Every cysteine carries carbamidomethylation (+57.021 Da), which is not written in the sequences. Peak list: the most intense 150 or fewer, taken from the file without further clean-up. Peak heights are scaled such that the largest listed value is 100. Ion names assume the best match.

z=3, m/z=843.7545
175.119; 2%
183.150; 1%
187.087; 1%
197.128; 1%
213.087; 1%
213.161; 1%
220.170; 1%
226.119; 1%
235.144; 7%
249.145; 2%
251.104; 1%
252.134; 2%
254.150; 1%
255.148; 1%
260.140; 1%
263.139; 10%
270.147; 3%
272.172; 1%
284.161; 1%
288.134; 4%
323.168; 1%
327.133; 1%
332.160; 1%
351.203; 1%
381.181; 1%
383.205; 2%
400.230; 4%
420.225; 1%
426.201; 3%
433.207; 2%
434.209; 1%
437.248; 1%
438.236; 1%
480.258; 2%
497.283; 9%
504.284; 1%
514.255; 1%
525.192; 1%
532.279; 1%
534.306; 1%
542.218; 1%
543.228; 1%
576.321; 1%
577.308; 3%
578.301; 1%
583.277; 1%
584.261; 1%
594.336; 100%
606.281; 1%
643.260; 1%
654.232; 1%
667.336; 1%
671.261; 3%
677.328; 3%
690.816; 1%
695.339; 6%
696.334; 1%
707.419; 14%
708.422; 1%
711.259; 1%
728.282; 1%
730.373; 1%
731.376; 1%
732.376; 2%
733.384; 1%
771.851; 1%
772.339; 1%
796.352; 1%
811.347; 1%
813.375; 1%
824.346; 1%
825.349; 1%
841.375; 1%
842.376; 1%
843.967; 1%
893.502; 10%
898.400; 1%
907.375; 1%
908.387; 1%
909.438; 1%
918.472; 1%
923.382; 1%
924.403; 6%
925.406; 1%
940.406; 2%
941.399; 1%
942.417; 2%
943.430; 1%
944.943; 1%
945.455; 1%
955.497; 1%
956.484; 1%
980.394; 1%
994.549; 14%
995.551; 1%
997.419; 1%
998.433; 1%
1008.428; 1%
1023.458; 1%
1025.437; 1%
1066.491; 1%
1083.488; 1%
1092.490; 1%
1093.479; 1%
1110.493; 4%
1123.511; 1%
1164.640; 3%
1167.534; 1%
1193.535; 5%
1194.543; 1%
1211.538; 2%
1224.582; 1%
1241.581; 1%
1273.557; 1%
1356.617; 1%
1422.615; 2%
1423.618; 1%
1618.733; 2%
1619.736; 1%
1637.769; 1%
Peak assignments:
y1	175.119
y3	400.230
y4	497.283
y4++	249.145
y5	594.336
y6	707.419
y7	893.502
y8	994.549
b2	263.139
b3	426.201
b6	695.339
b13	1422.615
y3-NH3	383.205
y4-NH3	480.258
y5-NH3	577.308
y16-NH3++	909.438
b6-H2O	677.328
b15-H2O	1618.733
a2	235.144
internal PD	213.087
internal PQ	226.119
internal PAT-H2O	252.134
internal TW-CO	260.140
internal PAT	270.147
internal TW	288.134
internal YY	327.133
internal YPA	332.160
internal PPPQ	420.225
internal YPAT	433.207
internal PDTNN	542.218
internal PATPDT	583.277
internal PDTNNE	671.261
internal YPAT isotope	434.209
y6 isotope	708.422
y8 isotope	995.551
b13 isotope	1423.618
b15-H2O isotope	1619.736
Suggested sequence: VYYPATPDTNNEGITWLPPPQR (almost certain)
Calculated monoisotopic mass: 2528.2336 Da; Error: +3.2 ppm; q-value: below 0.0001; Order not shown by the fragments: V1-Y2, P4-T6, P7-G13, P20-Q21

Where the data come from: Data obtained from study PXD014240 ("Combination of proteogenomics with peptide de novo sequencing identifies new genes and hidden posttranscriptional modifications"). The sample derives from Sordaria macrospora. The sample: strain: R19027 (wild type); genotype: wild type; genome: PRJNA391581; material: mycelium; time: 7 days; medium: BMM liquid medium; method: trypsin digestion, pH 8. Protein digestion was performed with trypsin.